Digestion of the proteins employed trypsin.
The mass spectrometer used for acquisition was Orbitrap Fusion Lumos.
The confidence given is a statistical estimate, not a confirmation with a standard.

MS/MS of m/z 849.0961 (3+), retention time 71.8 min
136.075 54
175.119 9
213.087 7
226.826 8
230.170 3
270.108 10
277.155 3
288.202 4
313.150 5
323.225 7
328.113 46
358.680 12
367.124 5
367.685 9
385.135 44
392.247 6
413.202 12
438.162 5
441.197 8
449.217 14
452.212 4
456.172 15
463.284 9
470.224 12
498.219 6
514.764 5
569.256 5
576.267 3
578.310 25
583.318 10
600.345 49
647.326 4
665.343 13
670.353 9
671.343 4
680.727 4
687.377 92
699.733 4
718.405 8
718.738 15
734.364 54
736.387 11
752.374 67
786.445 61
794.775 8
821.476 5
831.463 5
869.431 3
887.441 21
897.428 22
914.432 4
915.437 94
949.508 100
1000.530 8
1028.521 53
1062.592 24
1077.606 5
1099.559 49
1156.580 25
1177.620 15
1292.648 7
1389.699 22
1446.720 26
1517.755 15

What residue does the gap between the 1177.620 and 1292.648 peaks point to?
A gap of 115.028 fits aspartate (D), residue mass 115.027.

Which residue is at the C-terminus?
R, arginine.

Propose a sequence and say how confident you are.
[+304.2071]-SADSSYLAGPDDIYVSPSQIR [firm]

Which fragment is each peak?
136.075 imm Y; 175.119 y1; 213.087 int PD; 270.108 int GPD; 277.155 int YL; 288.202 y2; 313.150 int PSQ; 328.113 int PDD; 385.135 int GPDD; 392.247 b1; 441.197 int PDDI; 463.284 b2; 578.310 b3; 583.318 y5-NH3; 600.345 y5; 647.326 b4-H2O; 665.343 b4; 670.353 y6-NH3; 687.377 y6; 734.364 b5-H2O; 752.374 b5; 786.445 y7; 887.441 a6; 897.428 b6-H2O; 915.437 b6; 949.508 y8; 1000.530 a7; 1028.521 b7; 1062.592 y9; 1099.559 b8; 1156.580 b9; 1177.620 y10; 1292.648 y11; 1389.699 y12; 1446.720 y13; 1517.755 y14